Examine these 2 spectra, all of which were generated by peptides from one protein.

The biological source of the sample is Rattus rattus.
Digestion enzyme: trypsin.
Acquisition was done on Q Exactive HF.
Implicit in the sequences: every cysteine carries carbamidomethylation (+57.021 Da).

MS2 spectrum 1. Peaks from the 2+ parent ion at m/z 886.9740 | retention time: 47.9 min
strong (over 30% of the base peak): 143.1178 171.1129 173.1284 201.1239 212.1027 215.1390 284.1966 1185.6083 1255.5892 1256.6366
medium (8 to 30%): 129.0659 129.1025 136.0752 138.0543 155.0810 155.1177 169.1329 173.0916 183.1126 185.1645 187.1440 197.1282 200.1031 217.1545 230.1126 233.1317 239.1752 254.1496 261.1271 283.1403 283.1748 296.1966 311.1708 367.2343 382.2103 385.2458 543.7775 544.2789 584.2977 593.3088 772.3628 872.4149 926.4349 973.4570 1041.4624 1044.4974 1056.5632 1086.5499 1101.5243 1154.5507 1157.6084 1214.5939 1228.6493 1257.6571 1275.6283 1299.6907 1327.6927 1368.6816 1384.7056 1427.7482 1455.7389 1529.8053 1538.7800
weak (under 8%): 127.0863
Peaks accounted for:
y2 217.1545
y13 1275.6283
b2 171.1129
b3 284.1966
b4 385.2458
b10 1056.5632
b11 1185.6083
b11²⁺ 593.3088
b12 1256.6366
b13 1327.6927
b14 1384.7056
b15 1455.7389
b4-H2O 367.2343
b11-H2O²⁺ 584.2977
b16-H2O 1538.7800
a2 143.1178
a11 1157.6084
a12 1228.6493
a13 1299.6907
a15 1427.7482
int(AAG) 200.1031
int(GAT-H2O) 212.1027
int(GAT) 230.1126
Match: AVLTLDERGTEAAGATVV
Chance of being right: 99%

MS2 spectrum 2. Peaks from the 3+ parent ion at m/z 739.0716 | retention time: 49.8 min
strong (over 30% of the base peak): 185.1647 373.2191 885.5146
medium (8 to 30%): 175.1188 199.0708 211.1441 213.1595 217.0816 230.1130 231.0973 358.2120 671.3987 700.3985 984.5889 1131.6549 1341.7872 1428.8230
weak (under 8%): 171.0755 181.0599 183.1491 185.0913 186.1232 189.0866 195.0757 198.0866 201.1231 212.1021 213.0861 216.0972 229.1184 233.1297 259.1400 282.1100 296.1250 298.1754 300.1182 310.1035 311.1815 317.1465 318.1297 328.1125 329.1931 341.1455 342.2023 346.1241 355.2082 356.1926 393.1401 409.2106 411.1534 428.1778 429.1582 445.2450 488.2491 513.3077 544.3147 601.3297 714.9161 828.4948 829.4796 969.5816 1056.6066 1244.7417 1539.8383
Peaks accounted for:
y1 175.1188
y3 373.2191
y4 488.2491
y5 601.3297
y6 700.3985
y7 828.4948
y8 885.5146
y9 984.5889
y10 1131.6549
y11 1244.7417
y12 1341.7872
y12²⁺ 671.3987
y13 1428.8230
y13²⁺ 714.9161
b2 213.1595
b3 342.2023
y2-NH3 259.1400
y3-H2O 355.2082
y3-NH3 356.1926
y14-NH3 1539.8383
a2 185.1647
int(PL-CO) 183.1491
int(SP) 185.0913
int(GK) 186.1232
int(ES-CO) 189.0866
int(QS-H2O) 198.0866
int(ES-H2O) 199.0708
int(VE-CO) 201.1231
int(PL) 211.1441
int(TQ-H2O) 212.1021
int(DP) 213.0861
int(QS) 216.0972
int(ES) 217.0816
int(VE) 229.1184
int(TQ) 230.1130
int(ET) 231.0973
int(SPL) 298.1754
int(SET-H2O) 300.1182
int(TQS) 317.1465
int(SET) 318.1297
int(ESE-H2O) 328.1125
int(ESE) 346.1241
int(PLF) 358.2120
int(SPLF) 445.2450
Match: IVESETQSPLFVGKVIDPTR
Chance of being right: 99%

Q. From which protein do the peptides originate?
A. Alpha-1-antiproteinase (Serpina1, P17475, Rattus norvegicus).

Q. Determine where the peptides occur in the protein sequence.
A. AVLTLDERGTEAAGATVV (354-371), IVESETQSPLFVGKVIDPTR (392-411).

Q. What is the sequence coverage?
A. Out of 411 residues, 38; that is 9%.